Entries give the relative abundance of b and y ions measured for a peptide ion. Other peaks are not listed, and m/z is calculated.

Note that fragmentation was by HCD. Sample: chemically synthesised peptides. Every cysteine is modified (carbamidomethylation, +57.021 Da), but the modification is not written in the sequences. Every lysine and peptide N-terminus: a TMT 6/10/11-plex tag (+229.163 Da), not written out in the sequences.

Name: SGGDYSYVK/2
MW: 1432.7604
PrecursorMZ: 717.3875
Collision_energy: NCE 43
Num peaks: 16
317.202 23 b1
374.224 8 b2
376.276 63 y1
431.245 8 b3
475.344 25 y2
546.272 100 b4
638.407 14 y3
709.335 21 b5
725.440 14 y4
796.367 40 b6
888.503 18 y5
959.431 23 b7
1003.530 2 y6
1058.499 9 b8
1060.551 2 y7
1117.573 5 y8

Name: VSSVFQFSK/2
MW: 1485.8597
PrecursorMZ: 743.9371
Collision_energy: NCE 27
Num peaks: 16
329.239 100 b1
376.276 42 y1
416.271 36 b2
463.308 46 y2
503.303 29 b3
602.371 88 b4
610.376 44 y3
738.435 35 y4
749.440 49 b5
877.498 49 b6
885.503 81 y5
984.572 15 y6
1024.567 24 b7
1071.604 14 y7
1111.599 16 b8
1158.636 79 y8

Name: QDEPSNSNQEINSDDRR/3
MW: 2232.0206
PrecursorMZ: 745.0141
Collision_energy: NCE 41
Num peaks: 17
166.114 47 y2 2+
175.119 77 y1
223.627 20 y3 2+
324.657 2 y5 2+
331.220 21 y2
358.229 27 b1
381.678 2 y6 2+
438.220 3 y7 2+
446.247 4 y3
473.256 100 b2
602.298 95 b3
699.351 5 b4
786.383 15 b5
900.426 10 b6
987.458 6 b7
1101.501 3 b8
1229.560 2 b9

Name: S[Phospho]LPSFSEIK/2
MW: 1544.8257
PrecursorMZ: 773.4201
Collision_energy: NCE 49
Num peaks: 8
376.276 100 y1
397.169 44 b1
489.360 48 y2
618.402 13 y3
705.434 25 y4
852.503 10 y5
939.535 10 y6
1036.588 17 y7

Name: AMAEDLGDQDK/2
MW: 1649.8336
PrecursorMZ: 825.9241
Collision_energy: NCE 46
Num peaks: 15
301.207 100 b1
376.276 54 y1
432.248 60 b2
491.303 8 y2
503.285 25 b3
619.361 11 y3
632.328 17 b4
734.388 3 y4
747.354 57 b5
791.410 5 y5
860.439 3 b6
904.494 4 y6
917.460 3 b7
1019.521 2 y7
1032.487 6 b8

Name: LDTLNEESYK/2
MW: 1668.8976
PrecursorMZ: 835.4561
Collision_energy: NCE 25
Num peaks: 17
343.254 40 b1
376.276 49 y1
458.281 100 b2
539.339 9 y2
559.329 16 b3
626.371 33 y3
672.413 19 b4
755.414 29 y4
884.456 8 y5
915.498 27 b6
998.499 25 y6
1044.541 26 b7
1111.583 10 y7
1131.573 14 b8
1212.631 40 y8
1294.636 10 b9
1327.658 13 y9